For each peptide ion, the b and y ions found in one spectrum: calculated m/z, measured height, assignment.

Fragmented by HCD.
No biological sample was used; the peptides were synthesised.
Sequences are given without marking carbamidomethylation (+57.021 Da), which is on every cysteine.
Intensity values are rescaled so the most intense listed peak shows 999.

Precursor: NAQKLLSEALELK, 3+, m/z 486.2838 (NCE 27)
147.113   146 y1
186.087   267 b2
251.665   47 y4^2+
260.197   460 y2
278.166   27 b5^2+
287.184   62 y5^2+
314.146   95 b3
334.708   17 b6^2+
378.224   15 b7^2+
389.239   216 y3
395.221   106 y7^2+
442.241   98 b4
442.745   48 b8^2+
451.763   24 y8^2+
478.264   53 b9^2+
502.324   417 y4
555.325   449 b5
572.353   285 y10^2+
573.361   898 y5
599.327   9 b11^2+
636.382   238 y11^2+
668.409   288 b6
671.901   336 y12^2+
702.403   454 y6
755.441   52 b7
789.435   999 y7
884.484   64 b8
902.519   283 y8
955.521   31 b9
1015.603   189 y9
1143.698   25 y10

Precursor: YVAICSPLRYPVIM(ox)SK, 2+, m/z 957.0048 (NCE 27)
147.113   295 y1
234.145   656 y2
263.139   516 b2
334.176   999 b3
381.180   697 y3
447.260   128 b4
494.264   381 y4
690.385   384 y6
790.420   283 y13^2+
825.939   661 y14^2+
853.449   150 y7
1060.561   227 b9
1219.687   395 y10
1223.624   332 b10
1306.719   328 y11
1419.745   618 b12
1466.749   346 y12
1532.829   512 b13
1579.833   137 y13
1650.871   173 y14
1679.865   198 b14

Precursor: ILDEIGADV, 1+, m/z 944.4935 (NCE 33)
227.175   503 b2
233.113   189 y2
342.202   876 b3
361.172   74 y4
471.245   999 b4
474.256   133 y5
584.329   41 b5
641.350   41 b6

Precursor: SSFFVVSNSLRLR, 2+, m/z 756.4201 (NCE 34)
175.071   134 b2
175.119   999 y1
288.203   309 y2
322.140   958 b3
379.735   50 y6^2+
423.251   106 y7^2+
444.304   60 y3
469.208   825 b4
472.785   150 y8^2+
522.320   196 y9^2+
557.388   64 y4
568.277   356 b5
595.854   400 y10^2+
644.420   91 y5
667.345   64 b6
669.388   428 y11^2+
712.904   170 y12^2+
754.377   25 b7
758.463   134 y6
845.495   523 y7
944.564   584 y8
955.452   19 b9
1043.632   268 y9
1190.700   135 y10
1224.637   155 b11
1337.721   153 b12

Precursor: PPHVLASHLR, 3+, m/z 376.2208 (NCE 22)
175.119   94 y1
195.113   88 b2
213.135   120 y3^2+
216.124   48 b4^2+
256.651   141 y4^2+
272.666   134 b5^2+
288.203   171 y2
292.169   90 y5^2+
308.184   85 b6^2+
332.172   91 b3
348.711   103 y6^2+
351.700   41 b7^2+
398.245   77 y7^2+
420.230   45 b8^2+
425.262   179 y3
431.240   290 b4
466.775   454 y8^2+
512.294   285 y4
515.301   999 y9^2+
544.324   89 b5
583.331   397 y5
615.361   63 b6
696.415   218 y6
702.393   50 b7
795.484   178 y7

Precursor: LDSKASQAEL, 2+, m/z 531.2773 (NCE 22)
132.102   306 y1
229.118   320 b2
261.145   144 y2
316.150   24 b3
332.182   93 y3
365.690   40 b7^2+
401.209   168 b8^2+
417.222   5 y8^2+
444.245   38 b4
460.240   41 y4
465.730   999 b9^2+
474.735   7 y9^2+
515.282   54 b5
547.272   28 y5
602.314   50 b6
618.309   26 y6
730.373   164 b7
746.404   24 y7
801.410   370 b8
833.436   252 y8
930.453   389 b9
948.463   97 y9

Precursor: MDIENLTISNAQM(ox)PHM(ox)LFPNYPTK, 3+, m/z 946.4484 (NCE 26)
147.113   43 y1
247.075   507 b2
345.213   605 y3
360.159   368 b3
489.201   209 b4
508.277   147 y4
603.244   328 b5
632.313   93 y10^2+
680.840   160 y11^2+
716.328   332 b6
719.372   681 y6
754.357   133 y12^2+
817.376   112 b7
818.387   174 y13^2+
853.905   189 y14^2+
866.441   159 y7
910.927   227 y15^2+
954.443   999 y16^2+
1010.985   487 y17^2+
1017.492   35 b9
1061.508   969 y18^2+
1118.050   181 y19^2+
1126.560   96 y9
1175.072   224 y20^2+
1239.593   145 y21^2+
1360.672   275 y11
1507.707   97 y12

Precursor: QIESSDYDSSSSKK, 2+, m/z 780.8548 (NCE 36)
147.113   238 y1
242.150   412 b2
275.208   271 y2
362.240   336 y3
371.193   103 b3
449.272   335 y4
451.217   76 y8^2+
536.304   301 y5
552.246   86 y10^2+
595.762   57 y11^2+
623.336   994 y6
738.363   738 y7
901.426   795 y8
1016.453   624 y9
1103.485   598 y10
1190.517   999 y11
1319.560   675 y12

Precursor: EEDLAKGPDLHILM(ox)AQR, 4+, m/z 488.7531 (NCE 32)
175.119   217 y1
259.092   45 b2
303.178   58 y2
317.671   34 y5^2+
374.213   234 y6^2+
374.215   234 y3
403.885   59 y10^3+
422.892   36 y11^3+
442.742   157 y7^2+
465.591   225 y12^3+
477.921   33 b13^3+
489.270   999 y13^3+
499.284   486 y8^2+
521.250   266 y4
526.964   180 y14^3+
556.798   95 y9^2+
565.307   303 y15^3+
605.324   269 y10^2+
608.321   40 y16^3+
633.835   956 y11^2+
634.334   903 y5
697.882   145 y12^2+
733.401   515 y13^2+
747.418   310 y6
884.477   104 y7